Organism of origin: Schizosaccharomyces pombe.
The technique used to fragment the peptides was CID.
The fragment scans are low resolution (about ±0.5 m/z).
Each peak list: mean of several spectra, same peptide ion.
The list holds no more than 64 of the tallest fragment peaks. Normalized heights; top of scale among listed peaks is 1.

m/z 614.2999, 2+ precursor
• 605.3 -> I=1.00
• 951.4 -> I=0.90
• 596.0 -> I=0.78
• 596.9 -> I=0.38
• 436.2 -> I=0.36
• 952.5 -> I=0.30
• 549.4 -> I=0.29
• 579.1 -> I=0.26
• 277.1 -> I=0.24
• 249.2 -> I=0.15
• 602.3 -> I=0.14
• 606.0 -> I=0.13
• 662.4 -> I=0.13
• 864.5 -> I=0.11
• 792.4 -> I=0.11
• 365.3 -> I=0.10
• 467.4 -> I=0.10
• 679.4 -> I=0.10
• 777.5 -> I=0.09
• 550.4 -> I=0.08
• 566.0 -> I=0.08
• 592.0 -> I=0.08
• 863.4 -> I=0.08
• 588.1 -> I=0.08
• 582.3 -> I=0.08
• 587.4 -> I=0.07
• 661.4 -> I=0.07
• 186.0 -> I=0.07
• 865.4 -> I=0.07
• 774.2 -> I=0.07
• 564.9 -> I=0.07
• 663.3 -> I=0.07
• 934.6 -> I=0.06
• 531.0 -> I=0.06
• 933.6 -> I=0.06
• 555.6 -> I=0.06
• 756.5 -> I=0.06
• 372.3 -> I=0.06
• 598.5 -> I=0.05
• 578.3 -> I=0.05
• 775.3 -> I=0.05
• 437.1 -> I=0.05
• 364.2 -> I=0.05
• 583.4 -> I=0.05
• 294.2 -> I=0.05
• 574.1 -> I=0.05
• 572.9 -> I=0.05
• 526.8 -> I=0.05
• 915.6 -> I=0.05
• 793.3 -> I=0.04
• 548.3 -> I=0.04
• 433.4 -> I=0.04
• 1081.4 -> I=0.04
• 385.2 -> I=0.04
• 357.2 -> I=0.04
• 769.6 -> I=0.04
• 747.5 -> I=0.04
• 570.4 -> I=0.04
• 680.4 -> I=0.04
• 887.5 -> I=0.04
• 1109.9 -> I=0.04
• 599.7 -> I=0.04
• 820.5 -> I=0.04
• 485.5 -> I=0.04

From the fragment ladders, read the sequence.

The precursor is at m/z 614.2999, its charge is 2+, and its neutral mass is 1226.585 Da.

Reading the y ions from the C-terminus, with water plus a proton (19.018) as the start:
y2 294.2: +275.2 = a gap (could be F + K/Q, or K/Q + M(+15.99), in either order)
y3 365.3: +71.1 = A
y4 436.2: +70.9 = A
y5 549.4: +113.2 = L/I
y6 662.4: +113.0 = L/I
y7 777.5: +115.1 = D
y8 864.5: +87.0 = S
y9 951.4: +86.9 = S
From the last y ion to the intact peptide (MH+): 276.2 = a gap (could be E + F, or E + M(+15.99), or L/I + Y, in either order)

In the b series, reading runs from the N-terminus and begins at a proton (1.007):
b2 277.1: +276.1 = a gap (could be E + F, or E + M(+15.99), or L/I + Y, in either order)
b3 364.2: +87.1 = S
b5 566.0: +201.8 = a gap (could be A + M, or C + V, or D + S, or T + T, in either order)
b6 679.4: +113.4 = L/I
b7 792.4: +113.0 = L/I
b8 863.4: +71.0 = A
b10 1081.4: +218.0 = a gap (could be A + F, or A + M(+15.99), or C + D, or M + S, in either order)
Taking water and the last b ion from MH+ leaves 128.2 = K/Q

Joining the ladders at b 1081.4 and y 294.2: 147.0 = perhaps F, or M(+15.99)

The steps fix [gap 276.1]SSDLLAA[gap 147.0](K/Q), where a mass stands for residues that they leave open. L = Leu or Ile.

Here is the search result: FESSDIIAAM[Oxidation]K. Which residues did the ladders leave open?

276.1: FE, 276.111 by calculation
147.0: M[Oxidation], 147.035 by calculation
Peptide mass: 1226.585 Da (calculated).

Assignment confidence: very high
Peak assignments: 249.2 -> a2; 277.1 -> b2; 294.2 -> y2; 364.2 -> b3; 365.3 -> y3; 436.2 -> y4; 437.1 -> y4 isotope; 467.4 -> y9-H2O++; 548.3 -> b5-H2O; 549.4 -> y5; 550.4 -> y5 isotope; 566.0 -> b5; 605.3 -> parent-H2O++; 661.4 -> b6-H2O; 662.4 -> y6; 663.3 -> y6 isotope; 679.4 -> b6; 680.4 -> b6 isotope; 777.5 -> y7; 792.4 -> b7; 793.3 -> b7 isotope; 863.4 -> b8; 864.5 -> y8; 865.4 -> y8 isotope; 933.6 -> y9-H2O; 951.4 -> y9; 952.5 -> y9 isotope; 1081.4 -> b10